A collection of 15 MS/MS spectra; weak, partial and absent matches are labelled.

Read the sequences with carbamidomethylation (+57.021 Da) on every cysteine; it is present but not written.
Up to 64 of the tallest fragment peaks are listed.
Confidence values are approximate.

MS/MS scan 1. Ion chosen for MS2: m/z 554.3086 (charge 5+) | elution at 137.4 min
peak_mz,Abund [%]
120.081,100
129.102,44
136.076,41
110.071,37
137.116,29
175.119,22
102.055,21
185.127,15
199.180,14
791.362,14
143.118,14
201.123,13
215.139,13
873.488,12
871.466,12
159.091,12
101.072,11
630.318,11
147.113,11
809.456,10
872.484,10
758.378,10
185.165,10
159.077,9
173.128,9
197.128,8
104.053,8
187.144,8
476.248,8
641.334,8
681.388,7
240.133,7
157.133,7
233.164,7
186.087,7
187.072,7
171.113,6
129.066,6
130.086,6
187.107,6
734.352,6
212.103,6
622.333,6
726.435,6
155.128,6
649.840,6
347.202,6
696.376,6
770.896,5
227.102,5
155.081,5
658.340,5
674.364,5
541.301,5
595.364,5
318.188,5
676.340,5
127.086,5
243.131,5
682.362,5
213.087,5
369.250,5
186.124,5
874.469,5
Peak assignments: 101.072 -> imm(Q) | 102.055 -> imm(E) | 159.077 -> b2 | 175.119 -> y1 | 347.202 -> y3 | 476.248 -> y4 | 622.333 -> b11 2+ | 630.318 -> y6 | 641.334 -> y12-NH3 2+ | 649.840 -> y12 2+ | 758.378 -> y7 | 871.466 -> y8
Peptide matches:
1. TGKSIEQLEKELLNGQKLQGPETAR 0.90
Theoretical neutral mass: 2766.4876 Da; Neutral mass: 2766.507 Da

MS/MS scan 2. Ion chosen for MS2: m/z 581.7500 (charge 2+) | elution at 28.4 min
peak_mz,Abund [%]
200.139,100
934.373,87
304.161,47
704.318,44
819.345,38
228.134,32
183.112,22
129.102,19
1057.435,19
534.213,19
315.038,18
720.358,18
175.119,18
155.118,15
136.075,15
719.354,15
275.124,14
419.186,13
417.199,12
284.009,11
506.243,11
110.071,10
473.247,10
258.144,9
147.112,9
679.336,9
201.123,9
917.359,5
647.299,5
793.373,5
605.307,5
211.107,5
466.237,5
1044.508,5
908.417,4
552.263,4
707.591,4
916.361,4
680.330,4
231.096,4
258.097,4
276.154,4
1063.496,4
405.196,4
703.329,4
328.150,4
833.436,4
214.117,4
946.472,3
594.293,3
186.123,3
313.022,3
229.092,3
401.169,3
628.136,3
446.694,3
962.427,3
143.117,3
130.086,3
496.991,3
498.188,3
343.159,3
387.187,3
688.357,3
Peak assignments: 175.119 -> y1 | 200.139 -> a2 | 211.107 -> b2-NH3 | 228.134 -> b2 | 304.161 -> y2 | 343.159 -> b3 | 401.169 -> y7-H2O 2+ | 419.186 -> y3 | 534.213 -> y4 | 647.299 -> y5 | 704.318 -> y6 | 819.345 -> y7 | 916.361 -> y8-H2O | 917.359 -> y8-H2O isotope | 934.373 -> y8
Peptide matches:
1. NLDDGIDDER at M+1 0.90
Theoretical neutral mass: 1160.4946 Da; Neutral mass: 1161.485 Da (M+1 peak)

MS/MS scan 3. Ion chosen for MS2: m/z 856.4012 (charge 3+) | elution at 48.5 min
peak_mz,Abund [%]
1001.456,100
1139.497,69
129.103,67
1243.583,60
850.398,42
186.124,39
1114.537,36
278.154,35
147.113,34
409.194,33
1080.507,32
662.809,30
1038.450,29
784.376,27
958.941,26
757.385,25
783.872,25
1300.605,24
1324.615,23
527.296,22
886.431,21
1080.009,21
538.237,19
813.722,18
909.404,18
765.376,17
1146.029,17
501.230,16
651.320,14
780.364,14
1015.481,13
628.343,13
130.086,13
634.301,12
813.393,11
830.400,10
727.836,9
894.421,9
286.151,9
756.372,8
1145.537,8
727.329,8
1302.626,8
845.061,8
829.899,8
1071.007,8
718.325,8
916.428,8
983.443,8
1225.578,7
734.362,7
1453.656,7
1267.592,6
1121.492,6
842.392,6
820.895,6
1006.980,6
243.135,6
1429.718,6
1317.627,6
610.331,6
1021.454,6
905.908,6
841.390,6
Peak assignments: 129.103 -> y1-H2O | 130.086 -> y1-NH3 | 147.113 -> y1 | 186.124 -> int GK | 243.135 -> int LE | 278.154 -> y2 | 286.151 -> b2 | 409.194 -> y3 | 501.230 -> b8 2+ | 527.296 -> b4 | 538.237 -> y4 | 610.331 -> b5-H2O | 628.343 -> b5 | 634.301 -> y10 2+ | 651.320 -> y5 | 662.809 -> y11 2+ | 718.325 -> y12-H2O 2+ | 727.329 -> y12 2+ | 727.836 -> y12 2+ isotope | 756.372 -> b13-H2O 2+ | 757.385 -> b6 | 765.376 -> b13 2+ | 780.364 -> y6 | 783.872 -> y13 2+ | 784.376 -> y13 2+ isotope | 820.895 -> b14-H2O 2+ | 829.899 -> b14 2+ | 830.400 -> b14 2+ isotope | 841.390 -> y14 2+ | 850.398 -> parent-H2O 3+ | 886.431 -> b7 | 894.421 -> b15 2+ | 905.908 -> y15 2+ | 909.404 -> y7 | 958.941 -> b16 2+ | 983.443 -> b8-H2O | 1001.456 -> b8 | 1015.481 -> b17 2+ | 1038.450 -> y8 | 1071.007 -> b18-H2O 2+ | 1080.009 -> b18 2+ | 1080.507 -> b18 2+ isotope | 1114.537 -> b9 | 1121.492 -> y9-H2O | 1139.497 -> y9 | 1225.578 -> b10-H2O | 1243.583 -> b10 | 1267.592 -> y10 | 1300.605 -> b11 | 1324.615 -> y11 | 1453.656 -> y12
Peptide matches:
1. ERQITEEDLEGKTEEEIEMMK 0.99
Theoretical neutral mass: 2566.1778 Da; Neutral mass: 2566.182 Da

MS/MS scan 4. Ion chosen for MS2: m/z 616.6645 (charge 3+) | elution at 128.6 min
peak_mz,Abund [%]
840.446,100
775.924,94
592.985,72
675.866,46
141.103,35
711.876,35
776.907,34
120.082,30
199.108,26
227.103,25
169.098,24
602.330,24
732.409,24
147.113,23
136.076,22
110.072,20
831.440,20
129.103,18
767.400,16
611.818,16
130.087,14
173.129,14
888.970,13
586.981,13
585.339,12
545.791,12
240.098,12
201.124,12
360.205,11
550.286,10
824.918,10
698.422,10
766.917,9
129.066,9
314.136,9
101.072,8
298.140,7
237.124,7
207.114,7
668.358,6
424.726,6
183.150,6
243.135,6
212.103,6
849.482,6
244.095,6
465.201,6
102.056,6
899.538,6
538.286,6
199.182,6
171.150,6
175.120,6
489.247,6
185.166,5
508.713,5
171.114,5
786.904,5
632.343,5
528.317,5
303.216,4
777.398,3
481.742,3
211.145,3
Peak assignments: 102.056 -> imm(E) | 120.082 -> imm(F) | 129.103 -> y1-H2O | 130.087 -> y1-NH3 | 141.103 -> a2 | 147.113 -> y1 | 169.098 -> b2 | 173.129 -> int SL-CO | 199.108 -> int PE-CO | 201.124 -> int SL | 227.103 -> int PE | 243.135 -> int LE | 298.140 -> b3 | 303.216 -> y2 | 314.136 -> int PES | 360.205 -> y5 2+ | 424.726 -> y6 2+ | 489.247 -> y7 2+ | 545.791 -> y8 2+ | 592.985 -> y14 3+ | 602.330 -> y9 2+ | 675.866 -> y10 2+ | 732.409 -> y11 2+ | 766.917 -> y12-H2O 2+ | 775.924 -> y12 2+ | 831.440 -> y13-H2O 2+ | 840.446 -> y13 2+ | 888.970 -> y14 2+
Peptide matches:
1. APESLFLLEEMRERK 0.99
Theoretical neutral mass: 1846.9611 Da; Neutral mass: 1846.972 Da

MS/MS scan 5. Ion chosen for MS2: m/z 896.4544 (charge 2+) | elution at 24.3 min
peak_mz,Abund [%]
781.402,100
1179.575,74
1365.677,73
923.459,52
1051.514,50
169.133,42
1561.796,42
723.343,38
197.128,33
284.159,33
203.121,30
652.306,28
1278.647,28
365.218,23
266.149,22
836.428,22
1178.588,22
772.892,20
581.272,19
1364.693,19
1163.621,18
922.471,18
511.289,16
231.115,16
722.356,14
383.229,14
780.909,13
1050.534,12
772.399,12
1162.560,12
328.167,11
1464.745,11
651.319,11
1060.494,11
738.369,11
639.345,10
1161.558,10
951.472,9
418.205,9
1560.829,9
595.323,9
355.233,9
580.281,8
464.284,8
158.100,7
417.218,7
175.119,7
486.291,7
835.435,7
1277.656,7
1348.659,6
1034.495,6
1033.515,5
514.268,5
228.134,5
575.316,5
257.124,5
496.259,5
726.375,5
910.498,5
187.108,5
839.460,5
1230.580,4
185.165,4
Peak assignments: 169.133 -> int VP-CO | 175.119 -> y1 | 187.108 -> int VS | 197.128 -> int VP | 203.121 -> a2 | 228.134 -> int VQ | 231.115 -> b2 | 257.124 -> int QQ | 266.149 -> int PVS-H2O | 284.159 -> int PVS | 328.167 -> b3 | 383.229 -> int VPVS | 418.205 -> y3 | 496.259 -> b5-H2O | 511.289 -> int PVSVQ | 514.268 -> b5 | 581.272 -> y4 | 595.323 -> b6-H2O | 639.345 -> int PVSVQQ | 652.306 -> y5 | 723.343 -> y6 | 772.399 -> y14-H2O 2+ | 772.892 -> y14-NH3 2+ | 781.402 -> y14 2+ | 836.428 -> y7 | 923.459 -> y8 | 1033.515 -> y9-H2O | 1034.495 -> y9-NH3 | 1051.514 -> y9 | 1161.558 -> y10-H2O | 1162.560 -> y10-NH3 | 1179.575 -> y10 | 1278.647 -> y11 | 1348.659 -> y12-NH3 | 1365.677 -> y12 | 1464.745 -> y13 | 1561.796 -> y14
Peptide matches:
1. MVPVSVQQSLAAYNQ(deam)R 0.75
2. MVPVSVQQSLAAYN(deam)QR 0.20
Neutral mass: 1790.894 Da

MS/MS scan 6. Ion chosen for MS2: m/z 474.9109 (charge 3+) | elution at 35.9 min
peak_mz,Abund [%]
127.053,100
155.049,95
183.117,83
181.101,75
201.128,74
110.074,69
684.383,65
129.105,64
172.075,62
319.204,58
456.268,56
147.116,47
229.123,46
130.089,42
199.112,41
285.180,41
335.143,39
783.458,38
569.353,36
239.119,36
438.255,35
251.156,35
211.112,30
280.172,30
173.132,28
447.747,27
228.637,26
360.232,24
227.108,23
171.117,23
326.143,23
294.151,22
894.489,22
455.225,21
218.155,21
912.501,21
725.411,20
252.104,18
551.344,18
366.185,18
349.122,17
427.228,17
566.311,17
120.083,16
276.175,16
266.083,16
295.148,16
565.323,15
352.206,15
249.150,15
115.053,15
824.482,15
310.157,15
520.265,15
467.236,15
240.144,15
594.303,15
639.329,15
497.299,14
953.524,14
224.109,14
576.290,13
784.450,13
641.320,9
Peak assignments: 110.074 -> imm(H) | 319.204 -> y3 | 447.747 -> y8-H2O 2+
Peptide matches:
1. (ac)-GNPTVEVDLHTAK 0.60
Neutral mass: 1421.711 Da

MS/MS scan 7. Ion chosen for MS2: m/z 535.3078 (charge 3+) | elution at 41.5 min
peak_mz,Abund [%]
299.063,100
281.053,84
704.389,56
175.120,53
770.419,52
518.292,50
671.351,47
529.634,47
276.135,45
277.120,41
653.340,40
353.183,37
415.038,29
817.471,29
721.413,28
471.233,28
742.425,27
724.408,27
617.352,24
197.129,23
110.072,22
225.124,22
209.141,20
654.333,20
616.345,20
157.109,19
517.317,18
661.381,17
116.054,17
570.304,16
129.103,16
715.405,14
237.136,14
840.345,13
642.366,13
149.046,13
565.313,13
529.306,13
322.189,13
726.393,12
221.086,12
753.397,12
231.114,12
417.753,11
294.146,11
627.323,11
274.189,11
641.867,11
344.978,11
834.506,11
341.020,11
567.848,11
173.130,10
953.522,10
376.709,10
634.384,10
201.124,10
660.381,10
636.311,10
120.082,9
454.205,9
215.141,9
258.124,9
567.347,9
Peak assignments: 120.082 -> imm(F) | 157.109 -> y1-H2O | 173.130 -> int VT-CO | 175.120 -> y1 | 201.124 -> int VT | 322.189 -> y2 | 376.709 -> b7-H2O 2+ | 417.753 -> y7 2+ | 454.205 -> b4-NH3 | 471.233 -> b4 | 518.292 -> y4-NH3 | 529.306 -> parent-H2O 3+ | 529.634 -> parent-NH3 3+ | 567.347 -> y10 2+ | 567.848 -> y10 2+ isotope | 570.304 -> b5 | 617.352 -> y5-NH3 | 634.384 -> y5 | 641.867 -> b12 2+ | 642.366 -> b12 2+ isotope | 653.340 -> b6-H2O | 660.381 -> y12 2+ | 671.351 -> b6 | 704.389 -> y6-NH3 | 715.405 -> b13 2+ | 721.413 -> y6 | 724.408 -> y13 2+ | 742.425 -> a7 | 753.397 -> b7-NH3 | 770.419 -> b7 | 817.471 -> y7-NH3 | 834.506 -> y7
Peptide matches:
1. RQGEVTVLSVGRFR 0.99
Theoretical neutral mass: 1602.8954 Da; Neutral mass: 1602.902 Da

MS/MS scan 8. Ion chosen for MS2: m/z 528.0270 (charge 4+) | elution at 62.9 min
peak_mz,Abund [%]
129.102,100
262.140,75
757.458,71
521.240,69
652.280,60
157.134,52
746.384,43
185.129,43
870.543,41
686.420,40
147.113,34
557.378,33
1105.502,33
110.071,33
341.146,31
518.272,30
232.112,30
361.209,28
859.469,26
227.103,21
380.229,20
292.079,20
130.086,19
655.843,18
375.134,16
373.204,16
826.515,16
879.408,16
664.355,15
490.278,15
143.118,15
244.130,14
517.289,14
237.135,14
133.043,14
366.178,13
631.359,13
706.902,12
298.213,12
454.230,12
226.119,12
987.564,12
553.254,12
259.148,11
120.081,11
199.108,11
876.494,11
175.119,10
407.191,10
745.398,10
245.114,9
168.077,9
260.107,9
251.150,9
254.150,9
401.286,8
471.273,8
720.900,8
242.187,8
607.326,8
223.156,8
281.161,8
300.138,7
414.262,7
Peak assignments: 110.071 -> imm(H) | 129.102 -> y1-H2O | 130.086 -> y1-NH3 | 133.043 -> imm(C(cam)) | 147.113 -> y1 | 168.077 -> b2-H2O | 199.108 -> int PE-CO | 223.156 -> int HL-CO | 227.103 -> int PE | 232.112 -> int CV-CO | 237.135 -> int VH | 242.187 -> int LK | 244.130 -> y2-H2O | 245.114 -> y2-NH3 | 251.150 -> int HL | 259.148 -> b5-H2O 2+ | 260.107 -> int CV | 262.140 -> y2 | 281.161 -> b3-H2O | 292.079 -> int MC | 341.146 -> int PEN | 361.209 -> y3 | 366.178 -> int HLD | 373.204 -> b7-H2O 2+ | 375.134 -> int CVN(deam) | 380.229 -> b4-H2O | 454.230 -> int PENI | 517.289 -> b5-H2O | 518.272 -> b5-NH3 | 521.240 -> y4 | 553.254 -> y9 2+ | 631.359 -> b6-NH3 | 652.280 -> y5 | 664.355 -> b12-NH3 2+ | 720.900 -> b13-NH3 2+ | 745.398 -> b7-H2O | 746.384 -> b7-NH3 | 859.469 -> b8-NH3 | 876.494 -> b8 | 879.408 -> y7 | 987.564 -> b9-NH3 | 1105.502 -> y9
Peptide matches:
1. QGIVHLDLKPENIMCVN(deam)K 0.90
Theoretical neutral mass: 2108.0758 Da; Neutral mass: 2108.079 Da

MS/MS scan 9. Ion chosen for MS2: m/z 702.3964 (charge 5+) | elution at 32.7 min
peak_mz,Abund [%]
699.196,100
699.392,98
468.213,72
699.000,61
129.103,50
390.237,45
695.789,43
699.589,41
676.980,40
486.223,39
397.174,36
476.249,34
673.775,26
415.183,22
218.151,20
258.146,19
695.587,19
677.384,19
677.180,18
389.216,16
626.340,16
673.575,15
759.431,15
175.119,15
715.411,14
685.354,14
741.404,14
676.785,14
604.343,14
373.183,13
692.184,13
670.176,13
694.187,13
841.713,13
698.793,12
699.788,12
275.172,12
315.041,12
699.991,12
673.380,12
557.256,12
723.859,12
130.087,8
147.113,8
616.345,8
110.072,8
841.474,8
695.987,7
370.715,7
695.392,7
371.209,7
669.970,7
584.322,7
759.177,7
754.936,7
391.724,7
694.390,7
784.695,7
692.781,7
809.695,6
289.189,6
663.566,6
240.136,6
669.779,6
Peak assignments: 110.072 -> imm(H) | 129.103 -> y1-H2O | 130.087 -> y1-NH3 | 147.113 -> y1 | 258.146 -> y2-NH3 | 275.172 -> y2 | 371.209 -> y6 2+ | 373.183 -> b3 | 389.216 -> y3 | 391.724 -> b6 2+ | 476.249 -> y4 | 604.343 -> y5 | 626.340 -> b5 | 698.793 -> parent-H2O 5+ | 741.404 -> y6
Peptide matches:
1. ESRPRRQGEVTVLSVGRFRVTKVEHKSNQK 0.90
Theoretical neutral mass: 3506.9295 Da; Neutral mass: 3506.946 Da

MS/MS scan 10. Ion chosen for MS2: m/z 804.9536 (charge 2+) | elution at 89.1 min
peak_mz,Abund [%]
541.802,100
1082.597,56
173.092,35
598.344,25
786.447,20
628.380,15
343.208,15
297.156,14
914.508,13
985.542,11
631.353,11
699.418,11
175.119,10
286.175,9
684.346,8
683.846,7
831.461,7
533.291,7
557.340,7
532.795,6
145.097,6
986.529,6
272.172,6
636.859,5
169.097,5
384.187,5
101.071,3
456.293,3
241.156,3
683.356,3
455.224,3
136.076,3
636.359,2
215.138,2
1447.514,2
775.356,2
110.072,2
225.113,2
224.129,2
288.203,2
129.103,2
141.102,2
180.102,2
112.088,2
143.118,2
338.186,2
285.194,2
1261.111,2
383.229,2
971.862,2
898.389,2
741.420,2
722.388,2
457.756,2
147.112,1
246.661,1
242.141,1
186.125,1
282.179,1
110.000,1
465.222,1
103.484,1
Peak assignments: 101.071 -> imm(Q) | 112.088 -> imm(R-NH3) | 141.102 -> int PA-CO | 145.097 -> int TA-CO | 169.097 -> int PA | 173.092 -> int TA | 175.119 -> y1 | 215.138 -> int TL | 282.179 -> int ALP | 286.175 -> int TAL | 297.156 -> int PAQ | 343.208 -> y3 | 383.229 -> int TALP | 384.187 -> int PAQS | 455.224 -> int PAQSA | 456.293 -> y4 | 457.756 -> y9 2+ | 532.795 -> y11-H2O 2+ | 533.291 -> y11-NH3 2+ | 541.802 -> y11 2+ | 557.340 -> y5 | 598.344 -> y12 2+ | 628.380 -> y6 | 699.418 -> y7 | 786.447 -> y8 | 914.508 -> y9 | 985.542 -> y10 | 1082.597 -> y11
Peptide matches:
1. (ac)-AKTALPAQSAATLPAR 0.98
Theoretical neutral mass: 1607.8995 Da; Neutral mass: 1607.893 Da

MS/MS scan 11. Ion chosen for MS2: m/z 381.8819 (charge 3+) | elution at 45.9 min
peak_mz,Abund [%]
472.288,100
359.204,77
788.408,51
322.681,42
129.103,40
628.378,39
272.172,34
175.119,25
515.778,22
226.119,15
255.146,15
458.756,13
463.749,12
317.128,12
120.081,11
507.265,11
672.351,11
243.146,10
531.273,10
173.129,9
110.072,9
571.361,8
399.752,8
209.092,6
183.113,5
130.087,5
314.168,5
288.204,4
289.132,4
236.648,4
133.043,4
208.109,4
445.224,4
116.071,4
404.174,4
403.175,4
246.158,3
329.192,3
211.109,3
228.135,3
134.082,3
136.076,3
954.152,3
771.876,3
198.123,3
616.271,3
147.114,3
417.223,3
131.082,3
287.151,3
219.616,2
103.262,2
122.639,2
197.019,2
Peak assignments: 133.043 -> imm(C(cam)) | 175.119 -> y1 | 211.109 -> b2-NH3 | 228.135 -> b2 | 236.648 -> y4 2+ | 243.146 -> int NK | 255.146 -> y2-NH3 | 272.172 -> y2 | 289.132 -> int KC | 317.128 -> int CGV | 359.204 -> y3 | 403.175 -> int NKC | 445.224 -> int KCGV | 458.756 -> y8 2+ | 472.288 -> y4 | 507.265 -> y9-NH3 2+ | 515.778 -> y9 2+ | 571.361 -> y5 | 628.378 -> y6 | 672.351 -> b6 | 788.408 -> y7
Peptide matches:
1. LNKCGVISPR 0.99
Theoretical neutral mass: 1142.6230 Da; Neutral mass: 1142.624 Da

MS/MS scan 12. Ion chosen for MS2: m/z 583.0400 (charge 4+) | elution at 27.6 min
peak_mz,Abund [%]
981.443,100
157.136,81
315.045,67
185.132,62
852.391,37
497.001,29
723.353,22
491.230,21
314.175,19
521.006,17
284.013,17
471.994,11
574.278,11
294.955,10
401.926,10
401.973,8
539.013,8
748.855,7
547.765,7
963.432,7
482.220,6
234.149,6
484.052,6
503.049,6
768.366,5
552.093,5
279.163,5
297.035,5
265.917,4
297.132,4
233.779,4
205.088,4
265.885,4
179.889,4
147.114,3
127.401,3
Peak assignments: 147.114 -> y1 | 234.149 -> y2 | 314.175 -> int AIE | 482.220 -> y8-H2O 2+ | 491.230 -> y8 2+ | 547.765 -> y9 2+ | 574.278 -> b14 3+ | 723.353 -> y6 | 852.391 -> y7 | 963.432 -> y8-H2O | 981.443 -> y8
Peptide matches:
1. (carb)-EHEKEVLQKAIEENNNFSK 0.90
Theoretical neutral mass: 2328.1346 Da; Neutral mass: 2328.131 Da

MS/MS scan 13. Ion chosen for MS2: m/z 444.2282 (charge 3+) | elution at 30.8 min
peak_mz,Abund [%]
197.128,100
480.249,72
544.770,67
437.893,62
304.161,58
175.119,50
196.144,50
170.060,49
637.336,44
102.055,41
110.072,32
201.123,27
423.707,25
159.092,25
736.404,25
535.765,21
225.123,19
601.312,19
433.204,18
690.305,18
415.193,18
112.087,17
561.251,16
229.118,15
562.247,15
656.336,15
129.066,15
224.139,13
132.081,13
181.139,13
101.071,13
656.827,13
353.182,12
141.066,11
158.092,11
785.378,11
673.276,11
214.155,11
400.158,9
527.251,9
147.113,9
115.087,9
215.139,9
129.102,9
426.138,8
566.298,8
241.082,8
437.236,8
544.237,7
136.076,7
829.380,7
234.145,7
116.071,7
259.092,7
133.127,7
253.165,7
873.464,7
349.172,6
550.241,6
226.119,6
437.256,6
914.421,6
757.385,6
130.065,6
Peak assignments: 101.071 -> a1 | 102.055 -> imm(E) | 112.087 -> imm(R-NH3) | 158.092 -> y1-NH3 | 175.119 -> y1 | 214.155 -> a2 | 224.139 -> b2-H2O | 225.123 -> b2-NH3 | 241.082 -> int EE-H2O | 259.092 -> int EE | 304.161 -> y2 | 353.182 -> b3-H2O | 415.193 -> y3-H2O | 423.707 -> y6 2+ | 433.204 -> y3 | 437.893 -> parent-H2O 3+ | 480.249 -> y7 2+ | 535.765 -> y8-H2O 2+ | 544.237 -> y4-H2O | 544.770 -> y8 2+ | 562.247 -> y4 | 601.312 -> y9 2+ | 673.276 -> y5-NH3 | 690.305 -> y5 | 829.380 -> y6-NH3
Peptide matches:
1. QLELRQEEER at M+1 0.90
Theoretical neutral mass: 1328.6684 Da; Neutral mass: 1329.663 Da (M+1 peak)

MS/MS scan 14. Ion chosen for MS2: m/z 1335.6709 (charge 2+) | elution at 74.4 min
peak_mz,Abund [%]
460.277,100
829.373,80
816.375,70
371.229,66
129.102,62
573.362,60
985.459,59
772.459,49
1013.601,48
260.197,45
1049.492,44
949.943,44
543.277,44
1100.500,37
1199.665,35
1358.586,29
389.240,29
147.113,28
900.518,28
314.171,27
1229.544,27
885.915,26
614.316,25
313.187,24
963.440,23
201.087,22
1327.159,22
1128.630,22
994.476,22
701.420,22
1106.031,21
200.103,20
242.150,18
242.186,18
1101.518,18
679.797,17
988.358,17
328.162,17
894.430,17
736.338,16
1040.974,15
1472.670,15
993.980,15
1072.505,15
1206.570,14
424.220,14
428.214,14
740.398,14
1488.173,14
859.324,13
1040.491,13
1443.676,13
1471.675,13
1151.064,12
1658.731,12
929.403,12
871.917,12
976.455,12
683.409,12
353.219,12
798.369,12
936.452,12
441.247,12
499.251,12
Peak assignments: 129.102 -> y1-H2O | 147.113 -> y1 | 200.103 -> int QA | 201.087 -> int AE | 242.150 -> int LQ | 242.186 -> b2 | 260.197 -> y2 | 313.187 -> int LQA | 314.171 -> int Q(deam)IA | 328.162 -> int QAQ | 353.219 -> b3-H2O | 371.229 -> b3 | 389.240 -> y3 | 428.214 -> int ADLQ | 441.247 -> int LQAQ | 460.277 -> y4 | 543.277 -> b5 | 573.362 -> y5 | 614.316 -> b6 | 679.797 -> b12 2+ | 683.409 -> y6-H2O | 701.420 -> y6 | 736.338 -> b13 2+ | 772.459 -> y7 | 798.369 -> b8-H2O | 816.375 -> b8 | 829.373 -> b15 2+ | 885.915 -> b16 2+ | 900.518 -> y8 | 949.943 -> b17 2+ | 963.440 -> b9 | 976.455 -> b18-H2O 2+ | 985.459 -> b18 2+ | 1013.601 -> y9 | 1040.491 -> b19-H2O 2+ | 1040.974 -> b19-NH3 2+ | 1049.492 -> b19 2+ | 1072.505 -> a10 | 1100.500 -> b10 | 1106.031 -> b20 2+ | 1128.630 -> y10 | 1199.665 -> y11 | 1206.570 -> y22-NH3 2+ | 1229.544 -> b11 | 1327.159 -> parent-NH3 2+ | 1358.586 -> b12 | 1443.676 -> a13 | 1471.675 -> b13 | 1472.670 -> b13 isotope
Peptide matches:
1. KLEGDASDFHEQ(deam)IADLQAQIAELK 0.99
Theoretical neutral mass: 2669.3184 Da; Neutral mass: 2669.327 Da

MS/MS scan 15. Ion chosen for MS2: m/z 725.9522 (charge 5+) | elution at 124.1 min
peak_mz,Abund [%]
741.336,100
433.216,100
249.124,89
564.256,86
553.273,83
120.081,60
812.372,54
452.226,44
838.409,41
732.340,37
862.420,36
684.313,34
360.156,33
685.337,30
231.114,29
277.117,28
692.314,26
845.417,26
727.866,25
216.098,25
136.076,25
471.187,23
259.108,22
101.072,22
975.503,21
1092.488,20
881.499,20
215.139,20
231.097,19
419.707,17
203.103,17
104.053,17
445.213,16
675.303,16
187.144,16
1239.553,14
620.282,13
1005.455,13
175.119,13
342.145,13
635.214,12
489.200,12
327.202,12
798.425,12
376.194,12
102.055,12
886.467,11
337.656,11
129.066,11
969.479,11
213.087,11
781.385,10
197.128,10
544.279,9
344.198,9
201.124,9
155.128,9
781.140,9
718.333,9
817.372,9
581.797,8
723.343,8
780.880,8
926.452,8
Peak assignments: 101.072 -> imm(Q) | 102.055 -> a1 | 104.053 -> imm(M) | 120.081 -> imm(F) | 129.066 -> int GA | 136.076 -> imm(Y) | 175.119 -> y1 | 203.103 -> int TE-CO | 213.087 -> int TE-H2O | 216.098 -> int SQ | 231.097 -> int TE | 249.124 -> a2 | 259.108 -> b2-H2O | 277.117 -> b2 | 360.156 -> b3-H2O | 452.226 -> y4 | 489.200 -> b4-H2O | 553.273 -> y5 | 684.313 -> y6 | 741.336 -> y7 | 812.372 -> y8 | 817.372 -> b7-H2O | 845.417 -> y25 3+ | 1092.488 -> b9
Peptide matches:
1. EFTESQLQEGKHVIGLQMGSN(deam)RGASQAGMTGYGR 0.20
2. EFTESQLQEGKHVIGLQ(deam)MGSNRGASQAGMTGYGR 0.15
3. EFTESQLQEGKHVIGLQMGSNRGASQAGMTGYGR at M+1 0.10
4. EFTESQLQEGKHVIGLQMGSNRGASQ(deam)AGMTGYGR 0.05
Neutral mass: 3624.725 Da

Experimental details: This one is from Homo sapiens. Proteolysis was carried out with trypsin. Fragment ions were generated by HCD.